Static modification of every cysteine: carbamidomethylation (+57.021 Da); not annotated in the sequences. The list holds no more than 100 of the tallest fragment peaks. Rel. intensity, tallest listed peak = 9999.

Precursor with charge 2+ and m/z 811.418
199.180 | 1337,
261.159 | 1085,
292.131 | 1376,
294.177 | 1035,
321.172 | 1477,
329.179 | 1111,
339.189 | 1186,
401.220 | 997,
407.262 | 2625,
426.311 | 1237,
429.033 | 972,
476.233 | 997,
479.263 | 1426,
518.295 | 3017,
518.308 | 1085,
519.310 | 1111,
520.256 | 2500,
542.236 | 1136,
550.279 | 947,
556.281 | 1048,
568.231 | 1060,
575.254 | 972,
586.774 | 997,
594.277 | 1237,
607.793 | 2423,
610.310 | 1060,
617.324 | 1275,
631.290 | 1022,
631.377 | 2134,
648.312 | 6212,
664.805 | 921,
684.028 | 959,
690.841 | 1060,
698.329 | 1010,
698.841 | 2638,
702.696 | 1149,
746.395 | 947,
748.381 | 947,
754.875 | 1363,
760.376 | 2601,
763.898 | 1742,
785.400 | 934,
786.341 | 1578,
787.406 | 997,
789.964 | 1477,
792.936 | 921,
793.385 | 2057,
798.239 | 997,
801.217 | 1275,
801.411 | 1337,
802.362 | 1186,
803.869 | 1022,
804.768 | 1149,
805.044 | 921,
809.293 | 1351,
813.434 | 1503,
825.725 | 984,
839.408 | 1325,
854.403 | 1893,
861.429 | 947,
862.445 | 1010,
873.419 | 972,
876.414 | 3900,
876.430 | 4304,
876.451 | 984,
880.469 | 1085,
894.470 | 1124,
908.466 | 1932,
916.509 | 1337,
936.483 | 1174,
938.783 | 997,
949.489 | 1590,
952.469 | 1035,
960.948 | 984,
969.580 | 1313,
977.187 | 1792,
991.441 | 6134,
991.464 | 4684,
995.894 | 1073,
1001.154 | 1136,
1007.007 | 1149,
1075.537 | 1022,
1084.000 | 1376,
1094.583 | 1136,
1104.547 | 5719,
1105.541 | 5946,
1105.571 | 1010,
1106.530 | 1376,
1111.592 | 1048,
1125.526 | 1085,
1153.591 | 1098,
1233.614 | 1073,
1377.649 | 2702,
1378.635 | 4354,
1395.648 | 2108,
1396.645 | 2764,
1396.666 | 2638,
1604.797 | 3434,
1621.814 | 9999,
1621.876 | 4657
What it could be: {"IIYQIDDIQDVMR": 0.99}
Modifications: none
Elemental formula: C71H116N18O23S
Calculated mass: 1620.8181 Da
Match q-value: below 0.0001
From protein: AsnC family transcriptional regulator (D1631_15395, A0A3M7TJD9)
Position in protein: 121-133
Taxon: Chryseobacterium nematophagum
Measured neutral mass: 1620.821 Da
Order not fixed by the main ion series: Y3-Q4, D10-R13
Annotated peaks:
520.26: y(4)
648.31: y(5)
876.43: y(7)
991.44: y(8)
1104.55: y(9)
1395.65: y(11)
698.33: y(11)++
754.88: y(12)++
518.30: b(4)
631.38: b(5)
746.40: b(6)
861.43: b(7)
631.29: y(5)-NH3
607.79: y(10)-H2O++
1377.65: y(11)-H2O
1378.64: y(11)-NH3
199.18: a(2)
1621.81: prec
1105.54: y(9) iso1
1396.65: y(11) iso1

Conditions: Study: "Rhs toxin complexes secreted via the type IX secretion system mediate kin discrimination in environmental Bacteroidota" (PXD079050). The specimen is from Chryseobacterium nematophagum. Proteins were subjected to digestion with trypsin. Data were collected on timsTOF HT.